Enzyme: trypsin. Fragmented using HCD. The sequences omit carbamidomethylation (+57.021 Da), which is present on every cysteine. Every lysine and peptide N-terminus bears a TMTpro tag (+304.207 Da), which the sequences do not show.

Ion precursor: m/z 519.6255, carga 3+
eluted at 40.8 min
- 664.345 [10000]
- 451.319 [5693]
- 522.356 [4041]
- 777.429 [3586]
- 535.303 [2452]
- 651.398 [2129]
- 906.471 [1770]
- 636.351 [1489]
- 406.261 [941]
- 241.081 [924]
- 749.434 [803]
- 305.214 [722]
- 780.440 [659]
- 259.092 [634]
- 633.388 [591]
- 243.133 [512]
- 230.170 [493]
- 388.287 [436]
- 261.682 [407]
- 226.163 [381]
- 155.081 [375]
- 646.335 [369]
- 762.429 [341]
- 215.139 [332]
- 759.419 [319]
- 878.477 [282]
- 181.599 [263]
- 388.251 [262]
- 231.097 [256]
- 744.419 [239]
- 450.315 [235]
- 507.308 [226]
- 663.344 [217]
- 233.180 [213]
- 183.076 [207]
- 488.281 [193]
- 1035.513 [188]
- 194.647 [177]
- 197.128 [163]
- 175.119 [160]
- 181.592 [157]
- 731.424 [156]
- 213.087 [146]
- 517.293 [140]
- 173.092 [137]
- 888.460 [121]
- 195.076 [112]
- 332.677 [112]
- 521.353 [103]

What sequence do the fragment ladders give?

Since the precursor at m/z 519.6255 has charge 3+, its neutral mass is 1555.855 Da.

The y series is read from the C-terminus and starts from water plus a proton (19.018):
y1 451.319: +432.301 = K(+304.21)
y2 522.356: +71.037 = A
y3 651.398: +129.042 = E
y4 780.440: +129.042 = E
Between the last y ion and the whole peptide (MH+): 776.42 = an unread stretch

Take a proton (1.007) as the start and read the b series from the N-terminus:
b1 406.261: +405.254 = T with the terminal +304.21
b2 535.303: +129.042 = E
b3 664.345: +129.042 = E
b4 777.429: +113.084 = L/I
b5 906.471: +129.042 = E
b6 1035.513: +129.042 = E
From the last b ion to the whole peptide (MH+ - H2O): 503.34 = a gap consistent with A + K(+304.21)

The peptide assignment is TEELEEAK, for which the calculated mass is 1555.859 Da. Note that the steps do not separate L from I.

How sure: 99%
Fragment matches:
int EL-CO 215.139
y1(2+) 226.163
int EE-CO 231.097
int EE-H2O 241.081
int EL 243.133
int EE 259.092
y2(2+) 261.682
tag ion 305.214
b1 406.261
y1 451.319
a2 507.308
b2-H2O 517.293
y2 522.356
b2 535.303
y3-H2O 633.388
a3 636.351
b3-H2O 646.335
y3 651.398
b3 664.345
a4 749.434
b4-H2O 759.419
y4-H2O 762.429
b4 777.429
y4 780.440
a5 878.477
b5-H2O 888.460
b5 906.471
b6 1035.513